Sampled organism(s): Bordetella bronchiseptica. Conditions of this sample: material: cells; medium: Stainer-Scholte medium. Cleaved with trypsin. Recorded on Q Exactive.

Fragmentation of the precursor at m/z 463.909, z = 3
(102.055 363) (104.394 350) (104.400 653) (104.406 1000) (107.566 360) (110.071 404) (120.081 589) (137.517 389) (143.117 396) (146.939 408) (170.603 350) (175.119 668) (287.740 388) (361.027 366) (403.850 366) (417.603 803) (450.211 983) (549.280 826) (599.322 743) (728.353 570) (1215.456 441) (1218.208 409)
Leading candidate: RLDVDEIVMGSR
Reliability: 90%
PTMs: none; Molecular formula: C57H100N18O20S; Monoisotopic mass: 1388.7082 Da; Share of listed intensity explained: 35%; Taxon: Bordetella bronchiseptica; Observed mass: 1388.705 Da; Order not shown by the fragments: R1-D5, M9-S11
Peak labels: immonium E 102.055, y1 175.119, y4 450.211, y5 549.280, b5 599.322, b6 728.353